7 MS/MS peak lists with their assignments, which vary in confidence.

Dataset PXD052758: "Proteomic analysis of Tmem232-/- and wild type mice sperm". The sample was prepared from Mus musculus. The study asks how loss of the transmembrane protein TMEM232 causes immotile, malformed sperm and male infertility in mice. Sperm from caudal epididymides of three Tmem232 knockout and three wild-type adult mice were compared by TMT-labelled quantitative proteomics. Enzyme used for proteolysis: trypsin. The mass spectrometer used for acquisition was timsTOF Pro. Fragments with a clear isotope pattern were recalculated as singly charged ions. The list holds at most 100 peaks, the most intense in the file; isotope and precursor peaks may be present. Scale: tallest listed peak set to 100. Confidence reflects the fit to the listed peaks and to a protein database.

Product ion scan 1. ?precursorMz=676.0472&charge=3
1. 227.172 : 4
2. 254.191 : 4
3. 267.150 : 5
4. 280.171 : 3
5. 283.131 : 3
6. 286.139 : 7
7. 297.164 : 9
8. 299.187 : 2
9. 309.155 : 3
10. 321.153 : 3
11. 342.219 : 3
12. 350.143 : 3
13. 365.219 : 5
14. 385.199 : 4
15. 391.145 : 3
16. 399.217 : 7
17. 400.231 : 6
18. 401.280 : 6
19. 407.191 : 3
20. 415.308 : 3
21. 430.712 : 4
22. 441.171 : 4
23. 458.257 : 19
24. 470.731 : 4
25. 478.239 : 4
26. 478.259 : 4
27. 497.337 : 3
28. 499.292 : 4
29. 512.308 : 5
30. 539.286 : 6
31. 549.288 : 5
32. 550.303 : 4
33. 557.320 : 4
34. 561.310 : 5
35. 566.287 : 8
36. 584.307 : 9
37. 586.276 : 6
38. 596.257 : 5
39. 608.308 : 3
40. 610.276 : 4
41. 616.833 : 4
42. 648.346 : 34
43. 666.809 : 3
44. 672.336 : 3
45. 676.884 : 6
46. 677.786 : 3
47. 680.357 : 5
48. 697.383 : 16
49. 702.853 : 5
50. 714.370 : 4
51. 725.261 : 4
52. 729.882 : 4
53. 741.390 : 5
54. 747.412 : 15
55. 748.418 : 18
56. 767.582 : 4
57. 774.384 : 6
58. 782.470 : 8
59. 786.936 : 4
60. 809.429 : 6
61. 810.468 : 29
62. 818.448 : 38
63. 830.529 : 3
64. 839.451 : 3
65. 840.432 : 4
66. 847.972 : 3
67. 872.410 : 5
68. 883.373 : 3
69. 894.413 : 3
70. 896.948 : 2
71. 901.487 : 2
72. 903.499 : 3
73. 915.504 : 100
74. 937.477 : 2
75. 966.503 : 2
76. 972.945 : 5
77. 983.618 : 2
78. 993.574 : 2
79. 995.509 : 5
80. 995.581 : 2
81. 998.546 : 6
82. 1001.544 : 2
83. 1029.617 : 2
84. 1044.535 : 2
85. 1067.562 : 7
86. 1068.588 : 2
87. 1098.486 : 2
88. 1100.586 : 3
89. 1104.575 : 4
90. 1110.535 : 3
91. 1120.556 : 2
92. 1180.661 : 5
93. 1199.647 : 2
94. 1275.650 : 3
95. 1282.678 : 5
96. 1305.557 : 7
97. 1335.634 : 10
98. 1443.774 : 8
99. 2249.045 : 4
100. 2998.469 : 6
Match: LIIGQN(deam)GILSTPAVSC(cam)IIR (confidence 0.80); alternatively LIIGQ(deam)NGILSTPAVSC(cam)IIR (confidence 0.10)
Assignments (first sequence): 915.504 -> y8 | 818.448 -> y7 | 648.346 -> y5 | 810.468 -> b8 | 458.257 -> y8(2+) | 697.383 -> b7 | 747.412 -> y6 | 782.470 -> a8 | 286.139 -> N(deam)GI internal | 401.280 -> y3 | 998.546 -> y9-H2O | 561.310 -> y4 | 680.357 -> b7-NH3 | 227.172 -> b2 | 1199.647 -> y11-NH3 | 993.574 -> b10-NH3

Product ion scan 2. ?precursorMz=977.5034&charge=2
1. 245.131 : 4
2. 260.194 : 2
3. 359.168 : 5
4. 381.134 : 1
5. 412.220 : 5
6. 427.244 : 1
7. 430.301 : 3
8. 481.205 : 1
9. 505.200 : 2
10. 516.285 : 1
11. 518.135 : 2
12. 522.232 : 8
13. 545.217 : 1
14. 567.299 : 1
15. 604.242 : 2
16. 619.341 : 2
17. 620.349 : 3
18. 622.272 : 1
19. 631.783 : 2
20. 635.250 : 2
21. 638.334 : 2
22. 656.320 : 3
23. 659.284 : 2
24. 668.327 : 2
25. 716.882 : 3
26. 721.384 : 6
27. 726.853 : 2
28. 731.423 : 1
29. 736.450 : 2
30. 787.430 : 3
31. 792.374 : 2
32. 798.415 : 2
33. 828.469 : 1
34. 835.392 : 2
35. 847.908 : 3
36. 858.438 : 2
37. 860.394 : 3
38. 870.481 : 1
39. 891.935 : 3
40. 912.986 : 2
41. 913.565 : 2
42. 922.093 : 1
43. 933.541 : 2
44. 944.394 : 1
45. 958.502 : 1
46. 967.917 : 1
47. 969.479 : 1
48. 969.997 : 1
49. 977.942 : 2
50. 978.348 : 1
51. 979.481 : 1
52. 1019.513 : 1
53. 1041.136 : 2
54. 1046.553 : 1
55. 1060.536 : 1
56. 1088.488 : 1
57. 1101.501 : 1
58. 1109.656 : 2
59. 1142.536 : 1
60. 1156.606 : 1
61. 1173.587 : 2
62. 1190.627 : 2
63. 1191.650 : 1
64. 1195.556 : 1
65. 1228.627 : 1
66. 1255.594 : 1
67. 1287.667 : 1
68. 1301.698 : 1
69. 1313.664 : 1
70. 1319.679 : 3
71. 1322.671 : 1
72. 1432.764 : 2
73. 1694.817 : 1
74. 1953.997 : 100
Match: MLNYIEQEVIGPDGLIK, carrying a sodium ion in place of a proton (+21.982 Da) at an undetermined site (confidence 0.90)
Assignments: 1953.997 -> precursor | 522.232 -> b4 | 721.384 -> y7 | 359.168 -> b3 | 245.131 -> b2 | 1319.679 -> y12 | 430.301 -> y4 | 716.882 -> y13(2+) | 1432.764 -> y13 | 260.194 -> y2 | 1190.627 -> y11 | 933.541 -> y9 | 798.415 -> y14(2+) | 567.299 -> y5 | 1694.817 -> b15

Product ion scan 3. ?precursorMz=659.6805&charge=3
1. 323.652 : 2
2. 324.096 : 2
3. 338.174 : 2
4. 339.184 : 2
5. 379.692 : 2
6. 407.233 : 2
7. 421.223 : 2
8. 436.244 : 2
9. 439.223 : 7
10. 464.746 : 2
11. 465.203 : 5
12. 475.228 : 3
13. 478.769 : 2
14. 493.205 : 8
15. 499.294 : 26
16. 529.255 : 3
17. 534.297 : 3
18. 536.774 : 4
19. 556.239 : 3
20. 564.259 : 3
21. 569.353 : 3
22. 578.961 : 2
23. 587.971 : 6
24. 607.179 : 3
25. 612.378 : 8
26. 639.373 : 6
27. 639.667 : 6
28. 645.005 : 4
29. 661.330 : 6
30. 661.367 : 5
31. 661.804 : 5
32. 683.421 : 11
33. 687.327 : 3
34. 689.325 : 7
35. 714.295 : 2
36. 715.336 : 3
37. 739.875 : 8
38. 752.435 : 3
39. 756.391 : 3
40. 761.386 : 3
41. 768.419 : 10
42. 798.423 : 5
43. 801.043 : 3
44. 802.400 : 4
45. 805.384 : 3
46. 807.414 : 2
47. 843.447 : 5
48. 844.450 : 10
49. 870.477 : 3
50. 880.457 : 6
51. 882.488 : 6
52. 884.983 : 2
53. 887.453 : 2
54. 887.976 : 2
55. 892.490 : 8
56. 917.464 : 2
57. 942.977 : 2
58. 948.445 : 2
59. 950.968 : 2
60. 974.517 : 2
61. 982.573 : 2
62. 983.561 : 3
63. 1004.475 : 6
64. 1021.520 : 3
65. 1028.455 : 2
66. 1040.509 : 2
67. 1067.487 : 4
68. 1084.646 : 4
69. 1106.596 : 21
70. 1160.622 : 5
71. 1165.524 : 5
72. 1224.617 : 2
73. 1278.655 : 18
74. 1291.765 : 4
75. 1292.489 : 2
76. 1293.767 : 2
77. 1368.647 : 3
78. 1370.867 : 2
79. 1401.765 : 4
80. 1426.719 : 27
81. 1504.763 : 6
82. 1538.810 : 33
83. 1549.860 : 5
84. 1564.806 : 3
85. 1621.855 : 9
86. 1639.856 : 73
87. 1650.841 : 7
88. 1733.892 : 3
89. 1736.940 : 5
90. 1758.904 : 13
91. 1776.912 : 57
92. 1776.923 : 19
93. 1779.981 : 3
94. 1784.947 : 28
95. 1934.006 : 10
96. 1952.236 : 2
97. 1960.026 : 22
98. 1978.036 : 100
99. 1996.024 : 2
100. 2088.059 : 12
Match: SLHTLFGDKLC(cam)AIPNLR with a sodium ion in place of a proton (+21.982 Da) (unlocalised) (confidence 0.90)
Assignments: 1639.856 -> y14 | 1538.810 -> y13 | 1784.947 -> b16-H2O | 499.294 -> y4 | 1776.923 -> y15 | 1278.655 -> y11 | 1758.904 -> y15-H2O | 683.421 -> y6 | 1621.855 -> y14-H2O | 612.378 -> y5 | 739.875 -> b13(2+) | 439.223 -> b4 | 880.457 -> y15-NH3(2+) | 1004.475 -> b9-NH3 | 843.447 -> y7 | 1084.646 -> y9 | 534.297 -> b5-H2O | 1021.520 -> b9 | 761.386 -> y13-NH3(2+) | 756.391 -> b7 | 478.769 -> y8(2+) | 421.223 -> b4-H2O

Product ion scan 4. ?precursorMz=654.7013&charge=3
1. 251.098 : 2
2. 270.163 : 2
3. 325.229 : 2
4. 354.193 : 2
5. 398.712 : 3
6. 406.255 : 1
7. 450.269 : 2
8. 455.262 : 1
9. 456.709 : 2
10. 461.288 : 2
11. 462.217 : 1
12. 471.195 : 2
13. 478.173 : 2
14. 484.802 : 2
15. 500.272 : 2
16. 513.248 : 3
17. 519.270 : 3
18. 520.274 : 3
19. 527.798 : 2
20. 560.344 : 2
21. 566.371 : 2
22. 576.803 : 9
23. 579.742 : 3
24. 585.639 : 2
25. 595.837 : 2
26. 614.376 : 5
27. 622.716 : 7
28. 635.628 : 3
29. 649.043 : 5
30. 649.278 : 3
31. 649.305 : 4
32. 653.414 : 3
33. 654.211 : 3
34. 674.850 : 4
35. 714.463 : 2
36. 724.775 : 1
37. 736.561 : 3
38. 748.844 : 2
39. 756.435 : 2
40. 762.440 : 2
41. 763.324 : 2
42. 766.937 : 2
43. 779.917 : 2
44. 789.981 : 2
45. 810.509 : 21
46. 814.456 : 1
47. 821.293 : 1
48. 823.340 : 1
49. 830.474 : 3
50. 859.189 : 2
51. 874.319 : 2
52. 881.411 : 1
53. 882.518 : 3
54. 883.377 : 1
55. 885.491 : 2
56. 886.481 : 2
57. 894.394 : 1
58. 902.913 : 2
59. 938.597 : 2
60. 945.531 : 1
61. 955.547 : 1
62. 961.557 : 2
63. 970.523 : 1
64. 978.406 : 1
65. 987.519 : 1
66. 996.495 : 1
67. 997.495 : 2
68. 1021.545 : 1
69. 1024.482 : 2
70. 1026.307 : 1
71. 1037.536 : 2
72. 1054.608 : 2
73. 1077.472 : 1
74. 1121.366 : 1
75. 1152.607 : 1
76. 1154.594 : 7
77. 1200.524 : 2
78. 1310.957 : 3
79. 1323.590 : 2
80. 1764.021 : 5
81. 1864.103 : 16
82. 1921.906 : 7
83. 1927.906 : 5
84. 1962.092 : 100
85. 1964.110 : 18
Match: KLRS(ph)VSC(cam)LKPVPIVGTK (confidence 0.25); alternatively KLRSVS(ph)C(cam)LKPVPIVGTK (confidence 0.20)
Assignments (first sequence): 810.509 -> y8 | 576.803 -> b9(2+) | 614.376 -> y6 | 674.850 -> b11(2+) | 461.288 -> y9-NH3(2+) | 779.917 -> b13(2+) | 1024.482 -> b8 | 566.371 -> b5-H3PO4 | 1054.608 -> b9-H3PO4 | 527.798 -> b9-H3PO4(2+) | 938.597 -> y9 | 1152.607 -> b9 | 894.394 -> b7-NH3 | 996.495 -> a8

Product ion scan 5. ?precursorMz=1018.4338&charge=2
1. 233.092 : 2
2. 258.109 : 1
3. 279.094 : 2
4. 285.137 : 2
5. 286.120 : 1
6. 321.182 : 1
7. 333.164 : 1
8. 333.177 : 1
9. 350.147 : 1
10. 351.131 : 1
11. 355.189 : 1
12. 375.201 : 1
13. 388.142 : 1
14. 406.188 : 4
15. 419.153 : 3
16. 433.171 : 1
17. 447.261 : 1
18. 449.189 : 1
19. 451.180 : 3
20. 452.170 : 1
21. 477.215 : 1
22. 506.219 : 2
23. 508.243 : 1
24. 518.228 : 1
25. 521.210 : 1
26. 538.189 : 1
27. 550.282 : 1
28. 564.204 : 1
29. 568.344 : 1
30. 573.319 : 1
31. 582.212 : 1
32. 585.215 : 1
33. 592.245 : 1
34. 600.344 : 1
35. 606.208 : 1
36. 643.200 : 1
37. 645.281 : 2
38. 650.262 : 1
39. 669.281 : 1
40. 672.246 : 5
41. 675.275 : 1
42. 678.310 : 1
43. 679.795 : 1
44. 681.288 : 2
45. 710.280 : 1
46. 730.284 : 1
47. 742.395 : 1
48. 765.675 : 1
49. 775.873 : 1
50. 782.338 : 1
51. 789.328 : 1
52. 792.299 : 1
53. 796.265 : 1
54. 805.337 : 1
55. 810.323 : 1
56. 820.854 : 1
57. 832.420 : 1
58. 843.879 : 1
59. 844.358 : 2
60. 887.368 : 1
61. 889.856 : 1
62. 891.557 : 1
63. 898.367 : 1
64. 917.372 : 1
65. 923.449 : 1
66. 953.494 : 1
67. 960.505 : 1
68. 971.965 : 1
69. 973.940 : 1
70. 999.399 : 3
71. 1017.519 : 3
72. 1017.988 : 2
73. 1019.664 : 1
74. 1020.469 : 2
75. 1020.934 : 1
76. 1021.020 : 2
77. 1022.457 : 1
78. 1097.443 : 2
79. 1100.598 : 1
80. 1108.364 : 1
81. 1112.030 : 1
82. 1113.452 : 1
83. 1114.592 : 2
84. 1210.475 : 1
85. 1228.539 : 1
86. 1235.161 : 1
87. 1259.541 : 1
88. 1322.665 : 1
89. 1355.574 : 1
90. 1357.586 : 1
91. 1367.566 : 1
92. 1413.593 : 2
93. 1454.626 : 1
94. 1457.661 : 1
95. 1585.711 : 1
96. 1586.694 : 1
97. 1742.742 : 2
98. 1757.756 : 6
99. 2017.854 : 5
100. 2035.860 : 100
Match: YDATMVEINPMVEDSDGK + a sodium ion in place of a proton (+21.982 Da) (site open) (confidence 0.90)
Assignments: 2035.860 -> precursor | 1757.756 -> y16 | 672.246 -> y6 | 406.188 -> y4 | 999.399 -> y9 | 451.180 -> b4 | 279.094 -> b2 | 681.288 -> b6 | 1355.574 -> y12 | 1113.452 -> y10 | 1585.711 -> y14 | 810.323 -> b7 | 521.210 -> y5 | 564.204 -> b5-H2O | 843.879 -> y15(2+) | 782.338 -> a7 | 1454.626 -> y13 | 582.212 -> b5 | 669.281 -> y12-H2O(2+) | 433.171 -> b4-H2O

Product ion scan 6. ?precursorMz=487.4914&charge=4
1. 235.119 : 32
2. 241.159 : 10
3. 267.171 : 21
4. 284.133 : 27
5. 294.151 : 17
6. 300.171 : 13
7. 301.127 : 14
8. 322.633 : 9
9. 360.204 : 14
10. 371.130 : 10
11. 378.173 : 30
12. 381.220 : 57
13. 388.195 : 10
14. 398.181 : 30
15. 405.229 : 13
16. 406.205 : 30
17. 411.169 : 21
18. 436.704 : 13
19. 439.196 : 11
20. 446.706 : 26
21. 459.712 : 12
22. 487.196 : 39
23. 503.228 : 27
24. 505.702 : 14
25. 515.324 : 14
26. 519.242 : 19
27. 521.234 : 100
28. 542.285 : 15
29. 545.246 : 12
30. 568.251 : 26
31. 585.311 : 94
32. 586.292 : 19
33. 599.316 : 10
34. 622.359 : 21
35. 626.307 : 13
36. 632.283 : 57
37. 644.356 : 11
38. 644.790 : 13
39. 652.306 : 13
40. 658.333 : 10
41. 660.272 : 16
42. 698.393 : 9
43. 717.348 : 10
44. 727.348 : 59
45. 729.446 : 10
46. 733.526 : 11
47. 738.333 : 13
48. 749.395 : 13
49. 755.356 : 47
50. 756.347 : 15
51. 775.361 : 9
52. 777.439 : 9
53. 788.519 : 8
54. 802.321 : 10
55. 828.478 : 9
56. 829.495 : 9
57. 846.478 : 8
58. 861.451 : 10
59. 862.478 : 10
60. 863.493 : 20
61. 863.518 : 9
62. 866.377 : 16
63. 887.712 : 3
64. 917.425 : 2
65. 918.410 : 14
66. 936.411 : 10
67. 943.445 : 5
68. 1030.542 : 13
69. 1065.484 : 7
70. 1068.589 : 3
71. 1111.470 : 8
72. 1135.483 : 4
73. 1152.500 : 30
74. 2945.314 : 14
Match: (+26)-ELHDPHYFSPIGFPHK (confidence 0.85)
Modifications: an acetaldehyde adduct on the N-terminus
Theoretical neutral mass: 1945.9475 Da
Precursor error: -5.7 ppm
Matched intensity: 46%
Bonds covered: 9 of 15
Order not shown by the fragments: E1-H3, P5-H6, G12-F13, P14-K16
Assignments: 521.234 -> b4 | 585.311 -> y5 | 727.348 -> a6 | 381.220 -> y3 | 632.283 -> PHYFS internal | 755.356 -> b6 | 406.205 -> b3 | 378.173 -> b6(2+) | 1152.500 -> b9 | 398.181 -> PHY internal | 503.228 -> b4-H2O | 918.410 -> b7 | 545.246 -> PHYF internal | 459.712 -> b7(2+) | 388.195 -> b3-H2O | 241.159 -> a2 | 698.393 -> y6 | 1065.484 -> b8

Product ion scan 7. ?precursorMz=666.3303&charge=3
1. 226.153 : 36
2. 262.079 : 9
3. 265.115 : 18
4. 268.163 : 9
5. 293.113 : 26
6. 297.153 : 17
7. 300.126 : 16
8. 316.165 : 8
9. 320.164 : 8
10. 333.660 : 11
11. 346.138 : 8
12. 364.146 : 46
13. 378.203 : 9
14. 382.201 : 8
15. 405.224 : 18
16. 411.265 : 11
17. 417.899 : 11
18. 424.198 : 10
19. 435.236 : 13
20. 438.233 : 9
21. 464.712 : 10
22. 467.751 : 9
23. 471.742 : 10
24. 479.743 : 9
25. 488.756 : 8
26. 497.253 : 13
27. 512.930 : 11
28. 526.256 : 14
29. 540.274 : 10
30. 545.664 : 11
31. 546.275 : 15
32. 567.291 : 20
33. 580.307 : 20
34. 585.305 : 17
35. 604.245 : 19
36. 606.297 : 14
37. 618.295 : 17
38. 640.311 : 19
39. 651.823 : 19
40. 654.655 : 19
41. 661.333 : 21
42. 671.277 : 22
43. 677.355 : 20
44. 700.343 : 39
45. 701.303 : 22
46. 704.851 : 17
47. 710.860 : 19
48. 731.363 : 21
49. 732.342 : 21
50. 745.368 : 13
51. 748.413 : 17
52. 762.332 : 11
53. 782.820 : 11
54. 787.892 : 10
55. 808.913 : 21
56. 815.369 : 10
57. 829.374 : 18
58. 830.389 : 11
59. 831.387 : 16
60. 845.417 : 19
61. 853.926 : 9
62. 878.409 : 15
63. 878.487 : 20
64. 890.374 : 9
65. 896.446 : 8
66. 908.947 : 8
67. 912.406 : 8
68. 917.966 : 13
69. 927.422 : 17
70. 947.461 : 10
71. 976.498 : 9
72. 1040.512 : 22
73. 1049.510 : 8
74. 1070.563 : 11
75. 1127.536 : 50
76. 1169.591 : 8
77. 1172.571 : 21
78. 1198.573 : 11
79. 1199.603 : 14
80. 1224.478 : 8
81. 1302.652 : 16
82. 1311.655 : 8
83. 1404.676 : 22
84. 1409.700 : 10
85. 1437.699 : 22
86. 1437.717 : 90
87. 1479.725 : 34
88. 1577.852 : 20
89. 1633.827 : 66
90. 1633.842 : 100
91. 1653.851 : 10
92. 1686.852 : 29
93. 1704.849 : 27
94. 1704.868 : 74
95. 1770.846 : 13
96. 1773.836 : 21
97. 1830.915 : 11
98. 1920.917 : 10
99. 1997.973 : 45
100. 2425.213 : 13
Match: unassigned